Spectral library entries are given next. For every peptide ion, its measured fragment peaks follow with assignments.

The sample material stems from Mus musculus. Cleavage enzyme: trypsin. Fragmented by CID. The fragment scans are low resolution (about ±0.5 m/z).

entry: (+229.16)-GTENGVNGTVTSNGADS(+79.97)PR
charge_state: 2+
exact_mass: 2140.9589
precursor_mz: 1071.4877
mz: [439.1,517.2,584.1,585.1,631.2,632.1,682.1,688.2,759.2,787.2,886.2,901.3,902.2,903.2,964.7,965.4,973.9,974.7,982.8,986.0,992.0,995.9,1000.8,1005.0,1005.8,1009.1,1013.9,1014.7,1029.5,1031.9,1039.1,1044.9,1049.9,1053.9,1054.9,1059.5,1062.9,1143.4,1144.4,1158.4,1159.4,1241.1,1242.2,1258.4,1259.4,1346.5,1356.4,1414.4,1443.6,1444.5,1461.6,1462.6,1528.7,1589.6,1686.7,1687.6,1704.7,1705.7,1755.7,1756.7,1772.8,1773.7,1774.8,1889.8]
intensity: [15,12,68,9,9,10,31,8,8,20,8,16,41,7,11,8,44,10,7,8,9,7,27,28,7,9,94,33,8,22,12,14,16,70,11,15,33,16,8,14,14,17,12,9,12,9,7,8,8,12,100,34,13,13,11,7,40,18,13,9,8,86,29,7]
annotation: ["y3+","b3+","y6-H3PO4+","y6-H3PO4+ isotope","b4+",null,"y6+","b5+","a6+","b6+","y9-H3PO4+","b7+",null,null,null,null,null,null,null,null,null,null,null,null,null,null,null,null,null,null,null,null,null,null,null,"b9+",null,"y12-H3PO4+","y12-H3PO4+ isotope","b10+",null,null,null,null,"b11+","b12+","y14-H3PO4+",null,"b13-NH3+",null,null,null,null,null,"b16-NH3+","b16-NH3+ isotope",null,null,null,null,"b17-H3PO4+",null,null,null]
Estimated probability: 99%

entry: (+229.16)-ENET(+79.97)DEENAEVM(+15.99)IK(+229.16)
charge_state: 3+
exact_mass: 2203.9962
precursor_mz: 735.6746
mz: [368.5,376.2,377.3,489.3,490.3,525.3,529.6,559.2,560.3,577.8,578.8,587.1,603.2,636.2,637.5,638.5,653.1,662.2,663.1,664.7,669.2,671.4,673.6,678.0,678.6,687.0,688.2,691.5,708.7,711.4,714.5,716.2,718.2,719.6,721.2,724.1,725.0,727.2,768.0,771.7,777.2,785.6,810.2,814.3,815.3,850.5,859.2,864.3,865.3,884.2,898.2,912.3,915.7,964.2,1008.0,1027.2,1028.2,1156.3,1157.3,1271.1,1342.3,1470.5,1471.4,1472.4]
intensity: [4,20,5,12,9,6,2,11,3,2,2,3,2,21,11,2,2,3,2,3,3,51,3,8,8,100,2,8,3,9,12,2,8,6,3,8,4,12,3,4,3,17,2,7,2,6,24,3,3,2,3,3,11,2,2,3,2,3,3,2,3,2,3,2]
annotation: [null,"y1+","y1+ isotope","y2+",null,"y7++",null,null,null,null,null,null,null,"y3+",null,null,null,"b9-H2O++",null,null,null,"b9++",null,null,null,"b10-H3PO4++",null,null,null,null,null,null,null,null,null,null,null,"b10-H2O++ or b10-NH3++",null,null,null,"b11++",null,null,null,null,"b12++",null,null,null,"b5+",null,"b13++ or y13-NH3++",null,null,"b6+",null,"b7+","b7+ isotope",null,null,"b10+","b11-H3PO4+","b11-H3PO4+ isotope"]
Estimated probability: 99%